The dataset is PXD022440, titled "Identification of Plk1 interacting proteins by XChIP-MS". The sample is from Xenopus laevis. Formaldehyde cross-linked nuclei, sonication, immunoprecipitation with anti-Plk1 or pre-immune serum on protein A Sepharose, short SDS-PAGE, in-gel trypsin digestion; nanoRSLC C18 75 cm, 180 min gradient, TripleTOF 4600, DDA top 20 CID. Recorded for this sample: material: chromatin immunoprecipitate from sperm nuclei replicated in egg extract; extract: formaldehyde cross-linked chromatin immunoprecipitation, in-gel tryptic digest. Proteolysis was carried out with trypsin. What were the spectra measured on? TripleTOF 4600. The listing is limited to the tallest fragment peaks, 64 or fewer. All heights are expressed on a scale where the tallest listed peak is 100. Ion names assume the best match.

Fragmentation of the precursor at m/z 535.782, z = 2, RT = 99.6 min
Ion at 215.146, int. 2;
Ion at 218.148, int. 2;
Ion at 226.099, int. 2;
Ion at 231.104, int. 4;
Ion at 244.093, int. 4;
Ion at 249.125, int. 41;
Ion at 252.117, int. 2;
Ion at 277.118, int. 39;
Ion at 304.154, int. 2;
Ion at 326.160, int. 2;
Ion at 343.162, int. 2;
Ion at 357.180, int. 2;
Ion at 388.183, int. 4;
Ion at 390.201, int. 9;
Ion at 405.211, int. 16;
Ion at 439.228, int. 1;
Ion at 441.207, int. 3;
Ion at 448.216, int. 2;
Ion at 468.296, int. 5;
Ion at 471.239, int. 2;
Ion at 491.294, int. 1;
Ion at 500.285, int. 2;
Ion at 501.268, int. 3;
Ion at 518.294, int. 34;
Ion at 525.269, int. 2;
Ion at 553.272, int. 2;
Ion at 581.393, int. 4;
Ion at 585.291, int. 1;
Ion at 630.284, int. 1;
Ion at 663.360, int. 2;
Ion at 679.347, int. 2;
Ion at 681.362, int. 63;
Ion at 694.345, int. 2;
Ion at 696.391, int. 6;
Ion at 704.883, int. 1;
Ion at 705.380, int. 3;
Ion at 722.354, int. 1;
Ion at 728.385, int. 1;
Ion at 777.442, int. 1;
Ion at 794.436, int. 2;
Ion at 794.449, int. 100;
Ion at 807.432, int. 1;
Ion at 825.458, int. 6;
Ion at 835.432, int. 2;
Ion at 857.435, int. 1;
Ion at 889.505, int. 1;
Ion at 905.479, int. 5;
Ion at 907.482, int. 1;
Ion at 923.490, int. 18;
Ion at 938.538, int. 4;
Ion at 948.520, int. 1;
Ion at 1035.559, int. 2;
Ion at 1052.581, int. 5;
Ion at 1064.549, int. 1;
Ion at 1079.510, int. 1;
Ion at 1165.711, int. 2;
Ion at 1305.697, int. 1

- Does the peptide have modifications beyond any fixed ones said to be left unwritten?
  No.

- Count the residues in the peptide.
  8 residues in total.

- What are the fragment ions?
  {"a2": 249.125, "b2": 277.118, "y3-NH3": 388.183, "b3": 390.201, "y3": 405.211, "y4-H2O": 500.285, "y4-NH3": 501.268, "y4": 518.294, "a4": 525.269, "b4": 553.272, "y5": 681.362, "y6": 794.436, "y7-H2O": 905.479, "y7": 923.490}

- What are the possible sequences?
  FELYLTER
Probability: 0.99

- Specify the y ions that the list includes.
  y3, y4, y5, y6 and y7.

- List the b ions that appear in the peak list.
  b2, b3 and b4.